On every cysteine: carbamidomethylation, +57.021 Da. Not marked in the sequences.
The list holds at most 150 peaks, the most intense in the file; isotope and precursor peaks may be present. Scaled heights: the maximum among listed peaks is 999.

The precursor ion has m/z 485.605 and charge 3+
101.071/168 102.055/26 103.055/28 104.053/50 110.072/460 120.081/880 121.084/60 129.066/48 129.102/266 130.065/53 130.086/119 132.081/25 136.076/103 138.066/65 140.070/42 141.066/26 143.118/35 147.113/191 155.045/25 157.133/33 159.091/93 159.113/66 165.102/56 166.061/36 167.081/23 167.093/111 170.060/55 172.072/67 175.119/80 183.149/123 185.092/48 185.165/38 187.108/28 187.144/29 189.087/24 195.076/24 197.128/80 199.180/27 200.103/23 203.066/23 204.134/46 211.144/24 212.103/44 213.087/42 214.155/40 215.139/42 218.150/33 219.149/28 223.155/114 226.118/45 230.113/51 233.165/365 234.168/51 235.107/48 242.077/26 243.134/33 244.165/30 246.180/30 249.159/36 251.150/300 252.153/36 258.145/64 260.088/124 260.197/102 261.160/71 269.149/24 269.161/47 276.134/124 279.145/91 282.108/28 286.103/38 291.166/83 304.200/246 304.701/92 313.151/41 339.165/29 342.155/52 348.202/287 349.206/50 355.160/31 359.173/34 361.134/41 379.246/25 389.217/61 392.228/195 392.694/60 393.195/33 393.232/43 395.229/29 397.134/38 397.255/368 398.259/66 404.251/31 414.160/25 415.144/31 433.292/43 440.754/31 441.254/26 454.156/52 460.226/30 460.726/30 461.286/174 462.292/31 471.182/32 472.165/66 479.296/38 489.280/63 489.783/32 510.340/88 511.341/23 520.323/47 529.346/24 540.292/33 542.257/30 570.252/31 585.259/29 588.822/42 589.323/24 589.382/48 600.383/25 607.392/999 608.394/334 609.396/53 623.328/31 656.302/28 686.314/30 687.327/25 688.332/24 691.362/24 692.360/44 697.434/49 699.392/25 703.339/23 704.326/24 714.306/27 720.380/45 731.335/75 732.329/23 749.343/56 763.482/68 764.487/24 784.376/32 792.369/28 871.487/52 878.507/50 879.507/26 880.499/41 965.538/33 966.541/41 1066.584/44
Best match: LFQTSDGVPIHLK 99%
Mods: none
Theoretical neutral mass: 1453.7929 Da
Intensity explained: 63%
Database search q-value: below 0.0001
Order taken from the database: L1-F2
Peak annotations: {"607.392": "y5", "120.081": "F immonium", "110.072": "H immonium", "397.255": "y3", "233.165": "a2", "608.394": "y5 isotope", "251.150": "int(IH)", "348.202": "int(PIH)", "129.102": "y1-H2O", "304.200": "y5 2+", "147.113": "y1", "461.286": "int(PIHL)", "101.071": "Q immonium", "260.088": "int(SDG)", "276.134": "int(FQ)", "183.149": "int(PI-CO)", "130.086": "y1-NH3", "223.155": "int(IH-CO)", "260.197": "y2", "304.701": "y5 2+ isotope", "510.340": "y4", "197.128": "int(VP)", "731.335": "b7-H2O", "261.160": "b2", "763.482": "y7", "398.259": "y3 isotope", "389.217": "b3", "121.084": "F immonium isotope", "749.343": "b7", "609.396": "y5 2nd isotope", "234.168": "a2 isotope", "230.113": "int(QT)", "349.206": "int(PIH) isotope", "878.507": "y8", "212.103": "int(QT-H2O)", "1066.584": "y10", "588.822": "y11-H2O 2+", "361.134": "int(TSDG)", "252.153": "int(IH) isotope", "965.538": "y9", "462.292": "int(PIHL) isotope", "242.077": "int(SDG-H2O)", "879.507": "y8 isotope", "379.246": "y3-H2O", "211.144": "int(PI)", "764.487": "y7 isotope", "589.323": "y11-H2O 2+ isotope", "189.087": "int(TS)", "511.341": "y4 isotope", "203.066": "int(SD)"}

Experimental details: Sample species: Dicentrarchus labrax. Experimental condition: material: liver; time: 85 days of feeding. Enzymatic digestion was performed using trypsin. Instrument = Q Exactive.